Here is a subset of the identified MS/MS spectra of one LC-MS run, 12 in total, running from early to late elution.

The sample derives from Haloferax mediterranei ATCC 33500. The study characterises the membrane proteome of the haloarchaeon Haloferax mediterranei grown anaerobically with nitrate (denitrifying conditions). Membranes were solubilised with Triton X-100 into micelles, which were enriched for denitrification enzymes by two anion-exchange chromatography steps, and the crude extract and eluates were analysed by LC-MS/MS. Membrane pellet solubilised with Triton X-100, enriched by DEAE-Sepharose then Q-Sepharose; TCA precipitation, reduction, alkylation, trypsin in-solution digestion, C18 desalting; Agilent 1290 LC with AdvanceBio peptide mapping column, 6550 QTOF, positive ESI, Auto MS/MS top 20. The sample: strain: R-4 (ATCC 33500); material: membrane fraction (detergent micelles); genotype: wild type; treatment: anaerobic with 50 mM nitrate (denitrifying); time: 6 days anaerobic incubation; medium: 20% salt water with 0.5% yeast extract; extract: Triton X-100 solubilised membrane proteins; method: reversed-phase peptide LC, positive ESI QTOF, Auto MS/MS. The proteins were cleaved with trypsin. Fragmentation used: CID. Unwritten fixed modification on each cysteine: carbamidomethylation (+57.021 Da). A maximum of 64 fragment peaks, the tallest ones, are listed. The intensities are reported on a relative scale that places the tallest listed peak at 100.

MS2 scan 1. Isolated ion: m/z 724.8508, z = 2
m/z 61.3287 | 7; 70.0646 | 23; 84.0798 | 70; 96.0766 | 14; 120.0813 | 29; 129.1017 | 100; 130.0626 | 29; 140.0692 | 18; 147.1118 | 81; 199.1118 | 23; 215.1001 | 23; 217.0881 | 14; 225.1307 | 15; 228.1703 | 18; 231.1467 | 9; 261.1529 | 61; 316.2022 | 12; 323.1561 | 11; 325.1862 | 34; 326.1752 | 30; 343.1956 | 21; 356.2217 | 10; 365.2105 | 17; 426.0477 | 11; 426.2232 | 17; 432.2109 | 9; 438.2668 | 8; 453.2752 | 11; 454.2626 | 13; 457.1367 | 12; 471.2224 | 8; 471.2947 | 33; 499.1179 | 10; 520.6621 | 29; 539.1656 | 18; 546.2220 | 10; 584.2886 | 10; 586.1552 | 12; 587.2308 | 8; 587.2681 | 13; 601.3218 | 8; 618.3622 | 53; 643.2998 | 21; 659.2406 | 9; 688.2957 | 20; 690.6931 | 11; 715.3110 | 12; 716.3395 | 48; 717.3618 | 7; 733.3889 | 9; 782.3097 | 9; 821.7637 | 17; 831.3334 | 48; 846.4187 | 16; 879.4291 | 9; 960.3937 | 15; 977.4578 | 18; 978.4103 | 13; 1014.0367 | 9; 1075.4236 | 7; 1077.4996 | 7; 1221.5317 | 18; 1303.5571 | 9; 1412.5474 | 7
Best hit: KVDEDEDFPLNK (secure)
Calculated mass: 1447.6831 Da | Error: +2.7 ppm | Share of listed intensity explained: 58% | Bond coverage: 9 of 11 | From protein: Uncharacterized protein (HFX_2807, I3R8C0) | Position in protein: 27-38
Interpreted peaks: {"y1-H2O": 129.1017, "y1": 147.1118, "immonium K-NH3": 84.0798, "y2": 261.1529, "y5": 618.3622, "p-NH3 2+": 716.3395, "b7": 831.3334, "b3-H2O": 325.1862, "y4": 471.2947, "b3-NH3": 326.1752, "immonium F": 120.0813, "immonium P": 70.0646, "b3": 343.1956, "b2": 228.1703, "y10": 1221.5317, "y8": 977.4578, "b8-H2O": 960.3937, "y4-NH3": 454.2626, "b8": 978.4103, "b5": 587.2681, "y6": 733.3889, "y11-NH3": 1303.5571}

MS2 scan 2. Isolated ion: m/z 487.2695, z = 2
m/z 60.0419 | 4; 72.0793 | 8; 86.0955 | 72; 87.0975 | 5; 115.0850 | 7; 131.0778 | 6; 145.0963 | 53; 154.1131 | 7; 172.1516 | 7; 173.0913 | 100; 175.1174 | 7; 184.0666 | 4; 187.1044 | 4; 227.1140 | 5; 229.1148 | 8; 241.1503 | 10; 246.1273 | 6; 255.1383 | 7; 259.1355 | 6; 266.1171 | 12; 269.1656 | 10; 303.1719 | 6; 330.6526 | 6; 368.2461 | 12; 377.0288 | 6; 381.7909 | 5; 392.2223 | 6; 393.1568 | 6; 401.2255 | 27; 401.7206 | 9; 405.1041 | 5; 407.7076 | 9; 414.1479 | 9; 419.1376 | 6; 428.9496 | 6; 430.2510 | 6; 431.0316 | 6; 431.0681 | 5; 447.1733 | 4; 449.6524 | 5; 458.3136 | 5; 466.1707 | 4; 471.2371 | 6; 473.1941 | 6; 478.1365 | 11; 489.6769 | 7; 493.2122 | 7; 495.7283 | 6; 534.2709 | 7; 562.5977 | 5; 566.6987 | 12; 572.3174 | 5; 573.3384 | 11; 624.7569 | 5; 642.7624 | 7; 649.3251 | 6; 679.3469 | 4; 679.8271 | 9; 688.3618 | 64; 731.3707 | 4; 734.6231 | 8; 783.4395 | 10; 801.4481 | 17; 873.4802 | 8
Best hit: TAIDGLLDR (probable)
Calculated mass: 972.5240 Da | Error: +0.4 ppm | Share of listed intensity explained: 51% | Bond coverage: 4 of 8 | From protein: Acetyl-CoA acetyltransferase (yqeF, I3RAB8) | Position in protein: 32-40
Interpreted peaks: {"b2": 173.0913, "immonium L/I": 86.0955, "y6": 688.3618, "a2": 145.0963, "y7 2+": 401.2255, "y7": 801.4481, "y5": 573.3384, "y7-H2O": 783.4395, "y1": 175.1174, "y7-H2O 2+": 392.2223, "immonium L/I iso1": 87.0975}

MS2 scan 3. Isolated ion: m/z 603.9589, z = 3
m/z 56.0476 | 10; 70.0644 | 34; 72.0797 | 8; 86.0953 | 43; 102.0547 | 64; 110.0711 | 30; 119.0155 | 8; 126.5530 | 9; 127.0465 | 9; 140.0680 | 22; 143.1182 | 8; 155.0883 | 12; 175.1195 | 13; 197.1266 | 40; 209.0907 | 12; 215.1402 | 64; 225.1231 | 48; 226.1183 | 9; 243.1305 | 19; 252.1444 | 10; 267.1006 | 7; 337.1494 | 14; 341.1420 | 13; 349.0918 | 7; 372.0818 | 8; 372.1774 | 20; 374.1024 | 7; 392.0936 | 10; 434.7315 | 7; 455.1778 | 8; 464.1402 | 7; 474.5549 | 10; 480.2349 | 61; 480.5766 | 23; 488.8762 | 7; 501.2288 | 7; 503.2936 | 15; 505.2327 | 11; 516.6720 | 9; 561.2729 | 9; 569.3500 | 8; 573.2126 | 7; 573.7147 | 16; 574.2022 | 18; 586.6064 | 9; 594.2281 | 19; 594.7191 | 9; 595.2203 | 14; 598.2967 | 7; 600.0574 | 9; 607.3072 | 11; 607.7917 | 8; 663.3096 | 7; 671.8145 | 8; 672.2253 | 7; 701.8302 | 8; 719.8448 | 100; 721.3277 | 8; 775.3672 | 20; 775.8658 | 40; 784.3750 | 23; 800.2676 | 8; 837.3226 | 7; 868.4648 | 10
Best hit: ELEPQDTEHEVASGLR (probable)
Calculated mass: 1808.8541 Da | Error: +0.4 ppm | Share of listed intensity explained: 57% | Bond coverage: 5 of 15 | From protein: Peptidase (pepP, I3R7B8) | Position in protein: 152-167
Interpreted peaks: {"y13 2+": 719.8448, "a1": 102.0547, "a2": 215.1402, "y13 3+": 480.2349, "b2-H2O": 225.1231, "immonium L/I": 86.0953, "y14-NH3 2+": 775.8658, "immonium P": 70.0644, "immonium H": 110.0711, "y14 2+": 784.3750, "b3": 372.1774, "y14-H2O 2+": 775.3672, "b2": 243.1305, "y5": 503.2936, "y1": 175.1195, "y8": 868.4648, "internal PQ": 226.1183, "immonium V": 72.0797, "y8 2+": 434.7315, "y11-H2O 2+": 598.2967}

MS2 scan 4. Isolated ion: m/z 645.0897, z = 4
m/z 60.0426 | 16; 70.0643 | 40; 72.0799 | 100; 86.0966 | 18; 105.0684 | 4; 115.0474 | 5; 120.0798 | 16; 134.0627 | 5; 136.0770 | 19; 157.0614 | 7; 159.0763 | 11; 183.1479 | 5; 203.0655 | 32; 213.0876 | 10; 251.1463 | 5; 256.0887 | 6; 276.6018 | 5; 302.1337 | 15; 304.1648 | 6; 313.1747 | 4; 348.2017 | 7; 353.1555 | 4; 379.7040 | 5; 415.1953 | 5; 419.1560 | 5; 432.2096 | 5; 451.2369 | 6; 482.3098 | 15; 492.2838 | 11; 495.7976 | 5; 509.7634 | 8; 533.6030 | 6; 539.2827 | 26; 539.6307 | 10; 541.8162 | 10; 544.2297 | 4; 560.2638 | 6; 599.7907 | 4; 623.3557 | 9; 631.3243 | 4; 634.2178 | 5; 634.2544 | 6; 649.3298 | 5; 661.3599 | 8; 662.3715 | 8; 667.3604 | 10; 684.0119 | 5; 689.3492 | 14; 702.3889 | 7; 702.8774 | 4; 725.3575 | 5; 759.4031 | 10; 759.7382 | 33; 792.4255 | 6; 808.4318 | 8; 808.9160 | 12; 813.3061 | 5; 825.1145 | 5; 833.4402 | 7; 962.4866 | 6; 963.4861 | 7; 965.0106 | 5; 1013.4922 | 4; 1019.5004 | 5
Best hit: SDVPIHIAEPDASYVTGQSKPPIR (probable)
Calculated mass: 2576.3235 Da | Error: +2.4 ppm | Share of listed intensity explained: 60% | Bond coverage: 11 of 23 | From protein: MBL fold metallo-hydrolase (gloB, I3R3E3) | Position in protein: 78-101
Interpreted peaks: {"immonium V": 72.0799, "immonium P": 70.0643, "b2": 203.0655, "y15 3+": 539.2827, "immonium Y": 136.0770, "immonium L/I": 86.0966, "y4": 482.3098, "b3": 302.1337, "y19 3+": 689.3492, "y9 2+": 492.2838, "internal AS": 159.0763, "y10 2+": 541.8162, "internal PD": 213.0876, "y21 3+": 759.4031, "y11 2+": 623.3557, "y15 2+": 808.4318, "internal PIHIAE": 661.3599, "b8": 833.4402, "y13 2+": 702.3889, "internal PIH": 348.2017, "y22 3+": 792.4255, "b9": 962.4866, "y18 2+": 965.0106, "b6": 649.3298, "b6-H2O": 631.3243}

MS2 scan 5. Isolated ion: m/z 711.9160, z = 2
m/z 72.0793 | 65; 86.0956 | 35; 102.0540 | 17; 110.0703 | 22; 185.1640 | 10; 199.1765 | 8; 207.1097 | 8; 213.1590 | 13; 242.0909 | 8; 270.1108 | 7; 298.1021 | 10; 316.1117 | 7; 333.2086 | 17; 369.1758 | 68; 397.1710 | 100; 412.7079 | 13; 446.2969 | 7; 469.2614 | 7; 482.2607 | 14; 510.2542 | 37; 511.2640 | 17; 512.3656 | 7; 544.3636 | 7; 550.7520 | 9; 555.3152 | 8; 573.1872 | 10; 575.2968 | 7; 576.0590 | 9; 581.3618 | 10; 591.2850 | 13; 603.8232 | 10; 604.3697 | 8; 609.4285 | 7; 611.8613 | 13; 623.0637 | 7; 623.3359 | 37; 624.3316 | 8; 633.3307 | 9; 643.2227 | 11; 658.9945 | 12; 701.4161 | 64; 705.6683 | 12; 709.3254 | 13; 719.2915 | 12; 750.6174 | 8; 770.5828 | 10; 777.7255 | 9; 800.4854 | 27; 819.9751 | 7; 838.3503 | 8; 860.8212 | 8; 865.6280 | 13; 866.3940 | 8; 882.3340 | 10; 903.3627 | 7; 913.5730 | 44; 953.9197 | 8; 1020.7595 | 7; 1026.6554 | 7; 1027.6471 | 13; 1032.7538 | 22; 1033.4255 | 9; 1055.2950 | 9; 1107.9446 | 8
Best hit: [-17.0265]-QADVIIVPGTIVSK (secure)
Calculated mass: 1421.8130 Da | Error: +3.1 ppm | Share of listed intensity explained: 56% | Bond coverage: 8 of 13 | From protein: NADH dehydrogenase (nuoB, I3R385) | Position in protein: 99-112
Interpreted peaks: {"b4": 397.1710, "a4": 369.1758, "immonium V": 72.0793, "y7": 701.4161, "y9": 913.5730, "b5": 510.2542, "b6": 623.3359, "immonium L/I": 86.0956, "y8": 800.4854, "y3": 333.2086, "a5": 482.2607, "internal VI": 213.1590, "internal VI-CO": 185.1640, "b3": 298.1021, "y6": 604.3697, "internal PGTIVS": 555.3152, "y10": 1026.6554, "y4": 446.2969, "a3": 270.1108}

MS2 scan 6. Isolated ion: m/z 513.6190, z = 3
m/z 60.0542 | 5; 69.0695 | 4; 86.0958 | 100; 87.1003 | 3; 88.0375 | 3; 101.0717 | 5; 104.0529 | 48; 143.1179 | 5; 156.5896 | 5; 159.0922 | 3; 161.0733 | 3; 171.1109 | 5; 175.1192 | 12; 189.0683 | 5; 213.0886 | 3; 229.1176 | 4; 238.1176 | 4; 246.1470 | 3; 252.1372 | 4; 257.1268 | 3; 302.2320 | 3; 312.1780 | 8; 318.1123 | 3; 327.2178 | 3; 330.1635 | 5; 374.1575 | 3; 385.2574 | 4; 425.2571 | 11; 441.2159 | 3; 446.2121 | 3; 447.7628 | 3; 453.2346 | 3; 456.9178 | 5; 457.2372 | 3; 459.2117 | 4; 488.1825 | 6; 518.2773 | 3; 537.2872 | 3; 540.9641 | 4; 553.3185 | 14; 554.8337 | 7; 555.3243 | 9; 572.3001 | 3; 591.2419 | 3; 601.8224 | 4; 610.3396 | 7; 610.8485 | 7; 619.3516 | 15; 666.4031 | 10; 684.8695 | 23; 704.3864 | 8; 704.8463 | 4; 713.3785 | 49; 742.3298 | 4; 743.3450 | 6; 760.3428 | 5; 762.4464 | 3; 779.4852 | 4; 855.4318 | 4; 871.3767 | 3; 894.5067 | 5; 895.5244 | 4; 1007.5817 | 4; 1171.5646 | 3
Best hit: LGMETLDLLQIHR (secure)
Calculated mass: 1537.8286 Da | Error: +4.2 ppm | Share of listed intensity explained: 75% | Bond coverage: 12 of 12 | From protein: Aldo/keto reductase (HFX_1244, I3R3Z7) | Position in protein: 115-127
Interpreted peaks: {"immonium L/I": 86.0958, "y12 2+": 713.3785, "immonium M": 104.0529, "y11 2+": 684.8695, "y10 2+": 619.3516, "y4": 553.3185, "y1": 175.1192, "y3": 425.2571, "y5": 666.4031, "y12-H2O 2+": 704.3864, "y2": 312.1780, "y10-H2O 2+": 610.3396, "y9 2+": 554.8337, "y2 2+": 156.5896, "internal GM": 189.0683, "y7": 894.5067, "b7": 760.3428, "b2": 171.1109, "immonium Q": 101.0717, "a2": 143.1179, "internal TLD": 330.1635, "b7-H2O": 742.3298, "b8-H2O": 855.4318, "y8": 1007.5817, "internal LD": 229.1176, "y6": 779.4852, "y7 2+": 447.7628, "immonium D": 88.0375, "immonium L/I iso1": 87.1003, "internal GME": 318.1123, "internal GM-CO": 161.0733}

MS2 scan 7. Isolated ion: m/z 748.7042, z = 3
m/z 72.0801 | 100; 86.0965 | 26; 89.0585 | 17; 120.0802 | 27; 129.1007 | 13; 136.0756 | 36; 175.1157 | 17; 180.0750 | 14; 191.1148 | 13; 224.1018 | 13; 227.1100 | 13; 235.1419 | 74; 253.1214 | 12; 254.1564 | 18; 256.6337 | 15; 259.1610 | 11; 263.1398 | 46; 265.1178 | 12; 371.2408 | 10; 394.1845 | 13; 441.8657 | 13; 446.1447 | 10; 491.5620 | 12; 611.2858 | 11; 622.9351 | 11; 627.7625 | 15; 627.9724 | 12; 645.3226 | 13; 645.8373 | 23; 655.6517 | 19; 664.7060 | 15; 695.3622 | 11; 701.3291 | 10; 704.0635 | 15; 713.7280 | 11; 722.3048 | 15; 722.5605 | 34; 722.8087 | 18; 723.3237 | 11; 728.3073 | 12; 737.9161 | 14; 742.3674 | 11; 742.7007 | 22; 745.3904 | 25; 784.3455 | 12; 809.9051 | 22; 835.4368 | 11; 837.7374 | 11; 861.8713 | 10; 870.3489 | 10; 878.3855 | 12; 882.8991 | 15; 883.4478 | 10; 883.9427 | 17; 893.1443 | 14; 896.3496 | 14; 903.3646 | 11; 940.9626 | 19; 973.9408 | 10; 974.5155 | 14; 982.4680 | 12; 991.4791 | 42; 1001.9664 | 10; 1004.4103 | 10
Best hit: VYTDFETVSDLSHSEFLVR (probable)
Calculated mass: 2243.0746 Da | Error: +7.2 ppm | Share of listed intensity explained: 48% | Bond coverage: 8 of 18 | From protein: tRNA-splicing endonuclease (endA, I3R8Q0) | Position in protein: 273-291
Interpreted peaks: {"immonium V": 72.0801, "a2": 235.1419, "b2": 263.1398, "y17 2+": 991.4791, "immonium Y": 136.0756, "immonium F": 120.0802, "immonium L/I": 86.0965, "y13 2+": 745.3904, "y14 2+": 809.9051, "p-H2O 3+": 742.7007, "y16 2+": 940.9626, "y1": 175.1157, "y15 2+ iso1": 883.9427, "y8": 974.5155, "y11 2+": 645.3226, "y17-H2O 2+": 982.4680, "internal YT": 265.1178, "y4-NH3 2+": 259.1610, "y15 2+": 883.4478}

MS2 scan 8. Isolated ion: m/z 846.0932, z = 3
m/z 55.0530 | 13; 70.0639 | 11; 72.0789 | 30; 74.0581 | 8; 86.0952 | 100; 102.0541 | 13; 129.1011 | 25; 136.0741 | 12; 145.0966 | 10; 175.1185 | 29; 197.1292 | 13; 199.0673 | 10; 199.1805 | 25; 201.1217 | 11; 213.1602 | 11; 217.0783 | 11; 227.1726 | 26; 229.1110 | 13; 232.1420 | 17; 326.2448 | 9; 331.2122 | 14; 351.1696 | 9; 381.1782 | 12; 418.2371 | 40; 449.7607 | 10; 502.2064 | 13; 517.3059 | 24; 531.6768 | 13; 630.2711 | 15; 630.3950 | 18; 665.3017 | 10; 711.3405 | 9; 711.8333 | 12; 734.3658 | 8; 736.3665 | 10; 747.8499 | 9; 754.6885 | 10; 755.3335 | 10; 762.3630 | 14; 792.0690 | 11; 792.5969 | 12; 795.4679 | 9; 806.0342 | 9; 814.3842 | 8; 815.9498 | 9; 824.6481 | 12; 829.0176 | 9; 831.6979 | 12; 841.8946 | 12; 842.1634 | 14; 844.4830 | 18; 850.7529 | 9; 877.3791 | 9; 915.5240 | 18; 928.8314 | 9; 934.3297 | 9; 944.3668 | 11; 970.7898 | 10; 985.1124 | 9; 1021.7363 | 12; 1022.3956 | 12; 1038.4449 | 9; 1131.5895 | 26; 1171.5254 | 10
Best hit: VTGFEEVGSGDVDISEADVLVSVGR (probable)
Calculated mass: 2535.2340 Da | Error: +9.3 ppm | Share of listed intensity explained: 41% | Bond coverage: 11 of 24 | From protein: Electron transfer flavoprotein alpha-subunit (etfA, I3R1B9) | Position in protein: 185-209
Interpreted peaks: {"immonium L/I": 86.0952, "y4": 418.2371, "immonium V": 72.0789, "y1": 175.1185, "y11": 1131.5895, "y5": 517.3059, "y6": 630.3950, "y8": 844.4830, "y9": 915.5240, "y2": 232.1420, "y3": 331.2122, "b7": 762.3630, "immonium E": 102.0541, "b2": 201.1217, "y9-NH3 2+": 449.7607, "a7": 734.3658}

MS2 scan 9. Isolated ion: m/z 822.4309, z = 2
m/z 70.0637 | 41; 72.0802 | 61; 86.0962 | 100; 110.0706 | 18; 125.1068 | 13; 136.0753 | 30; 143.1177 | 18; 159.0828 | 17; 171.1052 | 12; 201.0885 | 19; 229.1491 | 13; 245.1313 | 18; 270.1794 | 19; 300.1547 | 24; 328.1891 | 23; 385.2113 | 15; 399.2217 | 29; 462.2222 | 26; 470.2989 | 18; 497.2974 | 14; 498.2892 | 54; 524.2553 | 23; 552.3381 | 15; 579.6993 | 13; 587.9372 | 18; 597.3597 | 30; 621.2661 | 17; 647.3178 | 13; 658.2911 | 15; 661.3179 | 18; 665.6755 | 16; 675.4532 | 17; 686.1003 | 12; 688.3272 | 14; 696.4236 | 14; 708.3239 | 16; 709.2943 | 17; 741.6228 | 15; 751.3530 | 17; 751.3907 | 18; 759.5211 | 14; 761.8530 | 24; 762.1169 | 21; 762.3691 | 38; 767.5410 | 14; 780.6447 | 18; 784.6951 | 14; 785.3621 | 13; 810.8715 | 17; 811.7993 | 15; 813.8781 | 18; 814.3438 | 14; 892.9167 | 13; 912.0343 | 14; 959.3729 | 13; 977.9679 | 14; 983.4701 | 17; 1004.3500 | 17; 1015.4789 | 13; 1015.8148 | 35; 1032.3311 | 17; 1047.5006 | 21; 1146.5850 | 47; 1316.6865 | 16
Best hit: VDIAVVVQQMVDAEK (probable)
Calculated mass: 1642.8600 Da | Error: -7.8 ppm | Share of listed intensity explained: 37% | Bond coverage: 6 of 14 | From protein: Phosphoenolpyruvate synthase (pps1, I3R2P5) | Position in protein: 171-185
Interpreted peaks: {"immonium L/I": 86.0962, "immonium V": 72.0802, "b5": 498.2892, "y10": 1146.5850, "b6": 597.3597, "b4": 399.2217, "y4": 462.2222, "internal DIA": 300.1547, "b3": 328.1891, "y9 2+": 524.2553, "y9": 1047.5006, "internal AVV": 270.1794, "a5": 470.2989, "y12": 1316.6865, "b7": 696.4236}

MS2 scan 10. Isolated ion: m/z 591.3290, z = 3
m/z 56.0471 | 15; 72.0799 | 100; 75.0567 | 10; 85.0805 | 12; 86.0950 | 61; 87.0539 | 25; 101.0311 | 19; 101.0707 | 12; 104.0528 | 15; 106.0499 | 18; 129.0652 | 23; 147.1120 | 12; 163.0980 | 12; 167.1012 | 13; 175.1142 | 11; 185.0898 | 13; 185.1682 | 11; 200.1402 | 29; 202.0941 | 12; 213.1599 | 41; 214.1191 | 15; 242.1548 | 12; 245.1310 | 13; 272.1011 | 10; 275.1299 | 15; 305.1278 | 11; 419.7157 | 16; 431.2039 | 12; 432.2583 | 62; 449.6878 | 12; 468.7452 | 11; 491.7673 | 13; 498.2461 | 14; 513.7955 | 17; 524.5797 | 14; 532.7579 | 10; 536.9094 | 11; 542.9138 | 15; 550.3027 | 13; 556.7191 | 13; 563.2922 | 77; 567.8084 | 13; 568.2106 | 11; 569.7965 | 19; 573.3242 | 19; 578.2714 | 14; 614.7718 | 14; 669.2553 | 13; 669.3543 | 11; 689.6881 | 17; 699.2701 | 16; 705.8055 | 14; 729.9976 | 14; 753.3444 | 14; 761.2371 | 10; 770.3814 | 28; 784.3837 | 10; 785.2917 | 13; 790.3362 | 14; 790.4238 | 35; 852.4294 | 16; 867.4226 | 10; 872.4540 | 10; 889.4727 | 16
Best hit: IVEQWNLVNLMGISR (probable)
Calculated mass: 1770.9451 Da | Error: +11.3 ppm | Share of listed intensity explained: 41% | Bond coverage: 5 of 14 | From protein: Ester cyclase (HFX_2752, I3R869) | Position in protein: 124-138
Interpreted peaks: {"immonium V": 72.0799, "y5": 563.2922, "y4": 432.2583, "immonium L/I": 86.0950, "b2": 213.1599, "y7": 790.4238, "b6": 770.3814, "immonium N": 87.0539, "immonium M": 104.0528, "y10-NH3 2+": 550.3027, "immonium Q": 101.0707, "a2": 185.1682, "y8-NH3": 872.4540}

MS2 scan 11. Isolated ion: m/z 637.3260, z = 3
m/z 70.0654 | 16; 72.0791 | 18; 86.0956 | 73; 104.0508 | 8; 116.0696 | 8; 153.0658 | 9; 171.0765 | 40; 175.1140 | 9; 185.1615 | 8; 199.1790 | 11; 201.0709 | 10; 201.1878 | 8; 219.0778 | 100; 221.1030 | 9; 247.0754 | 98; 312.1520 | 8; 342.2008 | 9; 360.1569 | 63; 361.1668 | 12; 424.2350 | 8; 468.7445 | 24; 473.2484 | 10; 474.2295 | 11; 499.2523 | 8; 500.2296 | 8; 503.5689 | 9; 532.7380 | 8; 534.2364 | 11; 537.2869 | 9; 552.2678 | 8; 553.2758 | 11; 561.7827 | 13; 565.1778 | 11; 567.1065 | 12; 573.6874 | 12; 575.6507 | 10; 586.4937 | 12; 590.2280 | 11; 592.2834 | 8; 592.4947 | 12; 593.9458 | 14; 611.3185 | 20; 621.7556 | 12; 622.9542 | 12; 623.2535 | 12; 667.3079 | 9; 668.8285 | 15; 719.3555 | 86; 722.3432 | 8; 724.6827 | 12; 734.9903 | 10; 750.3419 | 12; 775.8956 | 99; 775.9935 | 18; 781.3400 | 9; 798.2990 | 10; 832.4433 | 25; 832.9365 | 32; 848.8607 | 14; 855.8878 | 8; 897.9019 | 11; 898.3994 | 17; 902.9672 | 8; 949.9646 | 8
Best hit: DMLITDVADRLDEFTR (probable)
Calculated mass: 1908.9251 Da | Error: +16.2 ppm | Share of listed intensity explained: 55% | Bond coverage: 8 of 15 | From protein: Aspartyl/glutamyl-tRNA(Asn/Gln) amidotransferase subunit B (gatB, I3R2B0) | Position in protein: 378-393
Interpreted peaks: {"a2": 219.0778, "y13 2+": 775.8956, "b2": 247.0754, "y12 2+": 719.3555, "immonium L/I": 86.0956, "b3": 360.1569, "y14 2+": 832.4433, "y7 2+": 468.7445, "y10 2+": 611.3185, "immonium V": 72.0791, "y11 2+": 668.8285, "y9 2+": 561.7827, "y9-NH3 2+": 553.2758, "b4": 473.2484, "y5": 667.3079, "immonium M": 104.0508}

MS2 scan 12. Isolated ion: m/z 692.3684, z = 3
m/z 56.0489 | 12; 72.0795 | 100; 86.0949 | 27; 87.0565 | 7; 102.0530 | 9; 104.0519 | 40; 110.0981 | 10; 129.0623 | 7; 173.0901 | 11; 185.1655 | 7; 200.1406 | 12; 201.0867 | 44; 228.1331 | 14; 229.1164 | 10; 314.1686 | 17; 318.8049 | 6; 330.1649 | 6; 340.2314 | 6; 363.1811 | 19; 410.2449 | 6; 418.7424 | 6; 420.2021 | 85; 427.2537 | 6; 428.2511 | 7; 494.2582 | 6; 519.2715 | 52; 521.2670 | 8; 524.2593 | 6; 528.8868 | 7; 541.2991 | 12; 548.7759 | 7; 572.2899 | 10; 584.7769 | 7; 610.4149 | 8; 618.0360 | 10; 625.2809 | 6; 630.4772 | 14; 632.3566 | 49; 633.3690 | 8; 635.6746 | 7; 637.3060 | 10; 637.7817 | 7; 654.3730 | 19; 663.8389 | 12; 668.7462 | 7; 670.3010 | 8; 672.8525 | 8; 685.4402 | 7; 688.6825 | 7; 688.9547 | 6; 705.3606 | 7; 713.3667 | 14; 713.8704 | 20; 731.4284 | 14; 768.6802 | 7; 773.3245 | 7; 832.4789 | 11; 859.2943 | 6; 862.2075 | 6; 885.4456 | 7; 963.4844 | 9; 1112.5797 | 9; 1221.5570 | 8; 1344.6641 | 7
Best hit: AELLNLTVEEMTVLVGGMR (secure)
Calculated mass: 2074.0802 Da | Error: +1.5 ppm | Share of listed intensity explained: 63% | Bond coverage: 12 of 18 | From protein: Catalase-peroxidase (perA, I3R5Q4) | Position in protein: 587-605
Interpreted peaks: {"immonium V": 72.0795, "y4": 420.2021, "y5": 519.2715, "y6": 632.3566, "b2": 201.0867, "immonium M": 104.0519, "immonium L/I": 86.0949, "b6": 654.3730, "y3": 363.1811, "b3": 314.1686, "internal LN": 228.1331, "y7": 731.4284, "b5": 541.2991, "internal LN-CO": 200.1406, "y8": 832.4789, "a2": 173.0901, "internal VE": 229.1164, "b10": 1112.5797, "internal NLTV": 428.2511, "b12": 1344.6641, "immonium N": 87.0565, "b4": 427.2537, "internal TVE": 330.1649}